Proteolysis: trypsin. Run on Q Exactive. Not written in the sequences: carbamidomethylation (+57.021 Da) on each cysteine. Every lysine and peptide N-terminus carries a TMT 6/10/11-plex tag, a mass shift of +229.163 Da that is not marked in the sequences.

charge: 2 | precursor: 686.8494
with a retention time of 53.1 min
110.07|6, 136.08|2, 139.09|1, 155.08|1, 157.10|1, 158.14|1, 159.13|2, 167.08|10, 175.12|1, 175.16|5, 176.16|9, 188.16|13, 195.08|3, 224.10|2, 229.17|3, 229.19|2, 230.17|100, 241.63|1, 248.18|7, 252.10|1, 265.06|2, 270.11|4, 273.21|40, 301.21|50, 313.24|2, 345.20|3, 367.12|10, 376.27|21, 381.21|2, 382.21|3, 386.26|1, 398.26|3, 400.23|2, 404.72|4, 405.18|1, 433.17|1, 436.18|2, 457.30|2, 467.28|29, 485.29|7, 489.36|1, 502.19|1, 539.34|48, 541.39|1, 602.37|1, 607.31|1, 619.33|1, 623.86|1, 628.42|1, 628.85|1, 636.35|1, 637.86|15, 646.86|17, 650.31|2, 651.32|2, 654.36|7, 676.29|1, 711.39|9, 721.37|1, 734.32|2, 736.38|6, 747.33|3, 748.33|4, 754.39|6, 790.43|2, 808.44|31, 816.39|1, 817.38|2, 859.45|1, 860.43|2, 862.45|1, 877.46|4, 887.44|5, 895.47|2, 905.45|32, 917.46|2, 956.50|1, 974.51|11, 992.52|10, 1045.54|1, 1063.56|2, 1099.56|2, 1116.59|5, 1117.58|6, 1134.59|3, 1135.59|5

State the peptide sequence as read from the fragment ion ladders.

In neutral form, the 2+ precursor at m/z 686.8494 has a mass of 1371.684 Da.

Reading the y ions from the C-terminus, with water plus a proton (19.018) as the start:
y1 376.27: +357.25 = K(+229.16)
y2 539.34: +163.07 = Y
y3 654.36: +115.02 = D
y4 711.39: +57.03 = G
y5 808.44: +97.05 = P
Between the last y ion and the whole peptide (MH+): 564.25 = an open gap

The b ions, taken from the N-terminus, build up from a proton (1.007):
b1 301.21: +300.20 = A with the terminal +229.16
b2 398.26: +97.05 = P

Across the two ladders, b 398.26 to the complement of y 808.44: 167.00 = S(+79.97)

The matching sequence is APS[+79.9663]PGDYK, which has a calculated mass of 1371.684 Da.

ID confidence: 0.99
Annotation:
- 136.08: immonium Y
- 155.08: int(PG)
- 230.17: intact tag
- 265.06: int(PS[+79.9663])
- 270.11: int(PGD)
- 273.21: a1
- 301.21: b1
- 376.27: y1
- 398.26: b2
- 404.72: y5++
- 433.17: int(PGDY)
- 467.28: b3-H3PO4
- 539.34: y2
- 636.35: y3-H2O
- 637.86: parent-H3PO4++
- 654.36: y3
- 711.39: y4
- 736.38: b6-H3PO4
- 790.43: y5-H2O
- 808.44: y5
- 877.46: y6-H3PO4
- 974.51: y7-H3PO4